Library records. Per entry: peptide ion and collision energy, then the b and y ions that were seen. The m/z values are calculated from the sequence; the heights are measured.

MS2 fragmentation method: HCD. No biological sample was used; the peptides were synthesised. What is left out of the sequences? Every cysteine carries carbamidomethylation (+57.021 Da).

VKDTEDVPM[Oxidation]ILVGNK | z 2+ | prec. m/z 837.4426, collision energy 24
m/z=887.502 rel=100 annotation=y8 / m/z=787.383 rel=77 annotation=b7 / m/z=1446.714 rel=42 annotation=y13 /
m/z=318.177 rel=38 annotation=y3 / m/z=986.570 rel=30 annotation=y9 / m/z=787.908 rel=29 annotation=y14^2 /
m/z=688.315 rel=26 annotation=b6 / m/z=228.171 rel=24 annotation=b2 / m/z=417.246 rel=24 annotation=y4 /
m/z=1356.708 rel=23 annotation=b12 / m/z=1101.597 rel=20 annotation=y10 / m/z=343.198 rel=15 annotation=b3 /
m/z=573.288 rel=14 annotation=b5 / m/z=261.156 rel=13 annotation=y2 / m/z=1331.688 rel=13 annotation=y12 /
m/z=530.330 rel=12 annotation=y5 / m/z=1230.640 rel=12 annotation=y11 / m/z=1257.640 rel=10 annotation=b11 /
m/z=147.113 rel=6 annotation=y1 / m/z=1144.555 rel=6 annotation=b10 / m/z=1031.471 rel=5 annotation=b9 /
m/z=643.414 rel=4 annotation=y6 / m/z=444.245 rel=3 annotation=b4 / m/z=884.436 rel=3 annotation=b8 /
m/z=1413.729 rel=3 annotation=b13

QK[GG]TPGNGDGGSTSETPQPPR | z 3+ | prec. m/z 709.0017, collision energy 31
m/z=594.336 rel=100 annotation=y5 / m/z=369.224 rel=69 annotation=y3 / m/z=911.458 rel=62 annotation=y8 /
m/z=695.383 rel=55 annotation=y6 / m/z=824.426 rel=42 annotation=y7 / m/z=1012.506 rel=29 annotation=y9 /
m/z=297.672 rel=24 annotation=y5^2 / m/z=472.251 rel=19 annotation=b3 / m/z=827.377 rel=11 annotation=y17^2 /
m/z=371.204 rel=10 annotation=b2 / m/z=1099.538 rel=8 annotation=y10 / m/z=456.233 rel=6 annotation=y8^2 /
m/z=513.734 rel=6 annotation=b10^2 / m/z=1026.460 rel=6 annotation=b10 / m/z=175.119 rel=5 annotation=y1 /
m/z=348.195 rel=5 annotation=y6^2 / m/z=497.283 rel=5 annotation=y4 / m/z=1213.581 rel=5 annotation=y12 /
m/z=272.172 rel=4 annotation=y2 / m/z=557.250 rel=4 annotation=b11^2 / m/z=715.811 rel=4 annotation=b14^2 /
m/z=740.369 rel=4 annotation=b6 / m/z=1156.559 rel=4 annotation=y11 / m/z=607.773 rel=3 annotation=b12^2 /
m/z=766.335 rel=3 annotation=b15^2 / m/z=969.438 rel=3 annotation=b9 / m/z=1113.492 rel=3 annotation=b11 /
m/z=1214.540 rel=3 annotation=b12 / m/z=456.712 rel=2 annotation=b8^2 / m/z=485.223 rel=2 annotation=b9^2 /
m/z=626.326 rel=2 annotation=b5 / m/z=797.390 rel=2 annotation=b7 / m/z=877.901 rel=2 annotation=y18^2 /
m/z=1531.662 rel=2 annotation=b15

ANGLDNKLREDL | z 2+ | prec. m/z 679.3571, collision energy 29
m/z=586.817 rel=100 annotation=y10^2 / m/z=613.810 rel=98 annotation=b11^2 / m/z=1002.521 rel=94 annotation=y8 /
m/z=645.357 rel=70 annotation=y5 / m/z=243.109 rel=67 annotation=b3 / m/z=887.495 rel=64 annotation=y7 /
m/z=643.839 rel=63 annotation=y11^2 / m/z=532.273 rel=57 annotation=y4 / m/z=1172.627 rel=38 annotation=y10 /
m/z=186.087 rel=37 annotation=b2 / m/z=773.452 rel=23 annotation=y6 / m/z=556.296 rel=21 annotation=b10^2 /
m/z=558.306 rel=20 annotation=y9^2 / m/z=501.764 rel=17 annotation=y8^2 / m/z=444.251 rel=16 annotation=y7^2 /
m/z=491.775 rel=14 annotation=b9^2 / m/z=471.220 rel=12 annotation=b5 / m/z=826.442 rel=12 annotation=b8 /
m/z=1115.605 rel=12 annotation=y9 / m/z=356.193 rel=10 annotation=b4 / m/z=132.102 rel=6 annotation=y1 /
m/z=247.129 rel=5 annotation=y2 / m/z=713.358 rel=5 annotation=b7 / m/z=982.543 rel=5 annotation=b9 /
m/z=585.263 rel=4 annotation=b6 / m/z=376.171 rel=3 annotation=y3

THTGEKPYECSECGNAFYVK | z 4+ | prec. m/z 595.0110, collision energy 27
m/z=710.296 rel=100 annotation=b12^2 / m/z=627.350 rel=96 annotation=y5 / m/z=798.414 rel=92 annotation=y7 /
m/z=556.313 rel=81 annotation=y4 / m/z=645.775 rel=67 annotation=b11^2 / m/z=602.259 rel=60 annotation=b10^2 /
m/z=239.114 rel=58 annotation=b2 / m/z=958.445 rel=57 annotation=y8 / m/z=409.245 rel=55 annotation=y3 /
m/z=741.393 rel=48 annotation=y6 / m/z=147.113 rel=45 annotation=y1 / m/z=711.288 rel=35 annotation=b18^3 /
m/z=818.822 rel=33 annotation=b14^2 / m/z=246.181 rel=27 annotation=y2 / m/z=607.910 rel=27 annotation=b16^3 /
m/z=479.726 rel=26 annotation=y8^2 / m/z=522.243 rel=23 annotation=b9^2 / m/z=875.843 rel=19 annotation=b15^2 /
m/z=790.311 rel=18 annotation=b13^2 / m/z=911.362 rel=17 annotation=b16^2 / m/z=526.226 rel=16 annotation=b5 /
m/z=340.162 rel=12 annotation=b3 / m/z=457.722 rel=11 annotation=b8^2 / m/z=654.321 rel=10 annotation=b6 /
m/z=278.660 rel=6 annotation=y4^2 / m/z=473.866 rel=6 annotation=b12^3 / m/z=1043.479 rel=6 annotation=b9 /
m/z=348.498 rel=5 annotation=b9^3 / m/z=314.179 rel=4 annotation=y5^2 / m/z=371.200 rel=4 annotation=y6^2 /
m/z=914.437 rel=4 annotation=b8 / m/z=984.896 rel=4 annotation=b17^2 / m/z=1419.584 rel=4 annotation=b12 /
m/z=1066.428 rel=3 annotation=b18^2

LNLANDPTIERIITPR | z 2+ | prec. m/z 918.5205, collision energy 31
m/z=598.362 rel=100 annotation=y10^2 / m/z=228.134 rel=6 annotation=b2 / m/z=272.172 rel=3 annotation=y2 /
m/z=341.218 rel=3 annotation=b3 / m/z=175.119 rel=2 annotation=y1 / m/z=373.219 rel=2 annotation=y3 /
m/z=641.325 rel=2 annotation=b6 / m/z=755.489 rel=2 annotation=y6

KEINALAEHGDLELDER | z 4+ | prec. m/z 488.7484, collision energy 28
m/z=589.794 rel=100 annotation=b11^2 / m/z=304.162 rel=90 annotation=y2 / m/z=419.188 rel=84 annotation=y3 /
m/z=532.273 rel=73 annotation=y4 / m/z=710.857 rel=62 annotation=b13^2 / m/z=556.309 rel=55 annotation=b5 /
m/z=646.336 rel=50 annotation=b12^2 / m/z=642.297 rel=45 annotation=y11^2 / m/z=542.257 rel=27 annotation=y9^2 /
m/z=175.119 rel=20 annotation=y1 / m/z=266.640 rel=15 annotation=y4^2 / m/z=485.272 rel=13 annotation=b4 /
m/z=661.315 rel=12 annotation=y5 / m/z=946.448 rel=12 annotation=y8 / m/z=698.839 rel=9 annotation=y12^2 /
m/z=371.229 rel=8 annotation=b3 / m/z=243.140 rel=4 annotation=b4^2 / m/z=258.145 rel=4 annotation=b2 /
m/z=503.769 rel=2 annotation=b9^2 / m/z=606.778 rel=2 annotation=y10^2 / m/z=669.393 rel=2 annotation=b6 /
m/z=869.473 rel=2 annotation=b8 / m/z=889.426 rel=2 annotation=y7 / m/z=431.226 rel=1 annotation=b12^3

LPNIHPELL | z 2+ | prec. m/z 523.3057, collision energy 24
m/z=466.764 rel=100 annotation=y8^2 / m/z=457.758 rel=62 annotation=b8^2 / m/z=401.216 rel=37 annotation=b7^2 /
m/z=471.281 rel=32 annotation=y4 / m/z=575.330 rel=24 annotation=b5 / m/z=932.520 rel=20 annotation=y8 /
m/z=132.102 rel=19 annotation=y1 / m/z=801.425 rel=17 annotation=b7 / m/z=245.186 rel=15 annotation=y2 /
m/z=835.467 rel=13 annotation=y7 / m/z=914.509 rel=9 annotation=b8 / m/z=211.144 rel=7 annotation=b2 /
m/z=608.340 rel=4 annotation=y5 / m/z=325.187 rel=3 annotation=b3 / m/z=438.271 rel=3 annotation=b4 /
m/z=721.424 rel=2 annotation=y6

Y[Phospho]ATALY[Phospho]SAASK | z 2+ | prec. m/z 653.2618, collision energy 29
m/z=819.365 rel=100 annotation=y7 / m/z=890.402 rel=100 annotation=y8 / m/z=706.281 rel=73 annotation=y6 /
m/z=991.450 rel=49 annotation=y9 / m/z=416.122 rel=46 annotation=b3 / m/z=315.074 rel=32 annotation=b2 /
m/z=463.251 rel=26 annotation=y5 / m/z=496.228 rel=26 annotation=y9^2 / m/z=410.186 rel=20 annotation=y7^2 /
m/z=147.113 rel=14 annotation=y1 / m/z=234.145 rel=12 annotation=y2 / m/z=305.182 rel=12 annotation=y3 /
m/z=445.705 rel=11 annotation=y8^2 / m/z=600.243 rel=7 annotation=b5 / m/z=376.219 rel=6 annotation=y4 /
m/z=487.159 rel=5 annotation=b4 / m/z=1062.487 rel=5 annotation=y10

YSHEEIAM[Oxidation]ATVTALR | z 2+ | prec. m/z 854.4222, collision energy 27
m/z=729.375 rel=100 annotation=y13^2 / m/z=949.514 rel=55 annotation=y9 / m/z=646.247 rel=38 annotation=b5 /
m/z=759.331 rel=36 annotation=b6 / m/z=1191.640 rel=30 annotation=y11 / m/z=1320.683 rel=30 annotation=y12 /
m/z=388.162 rel=29 annotation=b3 / m/z=1062.598 rel=26 annotation=y10 / m/z=517.204 rel=25 annotation=b4 /
m/z=772.891 rel=21 annotation=y14^2 / m/z=830.368 rel=16 annotation=b7 / m/z=878.476 rel=16 annotation=y8 /
m/z=175.119 rel=14 annotation=y1 / m/z=460.288 rel=11 annotation=y4 / m/z=660.404 rel=11 annotation=y6 /
m/z=977.403 rel=10 annotation=b8 / m/z=359.240 rel=8 annotation=y3 / m/z=288.203 rel=6 annotation=y2 /
m/z=559.356 rel=5 annotation=y5 / m/z=489.205 rel=4 annotation=b8^2 / m/z=1048.440 rel=4 annotation=b9 /
m/z=1248.557 rel=4 annotation=b11 / m/z=1149.488 rel=3 annotation=b10

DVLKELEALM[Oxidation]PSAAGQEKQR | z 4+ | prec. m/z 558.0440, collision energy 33
m/z=536.281 rel=100 annotation=y10^2 / m/z=898.488 rel=19 annotation=b8 / m/z=487.754 rel=17 annotation=y9^2 /
m/z=609.798 rel=14 annotation=y11^2 / m/z=745.395 rel=11 annotation=y6 / m/z=816.432 rel=11 annotation=y7 /
m/z=357.856 rel=10 annotation=y10^3 / m/z=444.238 rel=9 annotation=y8^2 / m/z=887.469 rel=9 annotation=y8 /
m/z=974.501 rel=8 annotation=y9 / m/z=827.451 rel=7 annotation=b7 / m/z=1011.572 rel=7 annotation=b9 /
m/z=215.103 rel=6 annotation=b2 / m/z=408.720 rel=5 annotation=y7^2 / m/z=175.119 rel=4 annotation=y1 /
m/z=431.272 rel=4 annotation=y3 / m/z=449.748 rel=4 annotation=b8^2 / m/z=560.315 rel=4 annotation=y4 /
m/z=373.201 rel=3 annotation=y6^2 / m/z=406.868 rel=3 annotation=y11^3 / m/z=585.324 rel=3 annotation=b5 /
m/z=698.408 rel=3 annotation=b6 / m/z=1071.554 rel=3 annotation=y10 / m/z=303.178 rel=2 annotation=y2 /
m/z=672.358 rel=2 annotation=y18^3 / m/z=688.374 rel=2 annotation=y5 / m/z=414.229 rel=1 annotation=b7^2

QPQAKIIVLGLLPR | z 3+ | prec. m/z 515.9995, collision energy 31
m/z=555.361 rel=100 annotation=y5 / m/z=668.445 rel=57 annotation=y6 / m/z=767.514 rel=19 annotation=y7 /
m/z=498.340 rel=16 annotation=y4 / m/z=385.256 rel=13 annotation=y3 / m/z=272.172 rel=11 annotation=y2 /
m/z=880.598 rel=5 annotation=y8 / m/z=175.119 rel=3 annotation=y1 / m/z=334.726 rel=3 annotation=y6^2 /
m/z=425.214 rel=1 annotation=b4

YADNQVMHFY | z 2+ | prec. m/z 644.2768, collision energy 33
m/z=466.208 rel=100 annotation=y3 / m/z=1053.446 rel=64 annotation=y8 / m/z=597.249 rel=55 annotation=y4 /
m/z=235.108 rel=54 annotation=b2 / m/z=696.317 rel=31 annotation=y5 / m/z=1124.483 rel=30 annotation=y9 /
m/z=329.150 rel=25 annotation=y2 / m/z=350.135 rel=21 annotation=b3 / m/z=938.419 rel=21 annotation=y7 /
m/z=182.081 rel=13 annotation=y1 / m/z=464.178 rel=11 annotation=b4 / m/z=824.376 rel=11 annotation=y6 /
m/z=592.236 rel=10 annotation=b5 / m/z=959.404 rel=8 annotation=b8 / m/z=1106.472 rel=4 annotation=b9

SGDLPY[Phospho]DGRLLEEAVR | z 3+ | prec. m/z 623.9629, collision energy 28
m/z=749.359 rel=100 annotation=y12^2 / m/z=260.088 rel=35 annotation=b3 / m/z=521.804 rel=9 annotation=y9^2 /
m/z=805.901 rel=9 annotation=y13^2 / m/z=700.832 rel=7 annotation=y11^2 / m/z=863.414 rel=5 annotation=y14^2 /
m/z=145.061 rel=4 annotation=b2 / m/z=373.172 rel=3 annotation=b4 / m/z=175.119 rel=2 annotation=y1 /
m/z=474.267 rel=2 annotation=y4 / m/z=579.317 rel=2 annotation=y10^2 / m/z=603.310 rel=2 annotation=y5 /
m/z=345.224 rel=1 annotation=y3 / m/z=891.925 rel=1 annotation=y15^2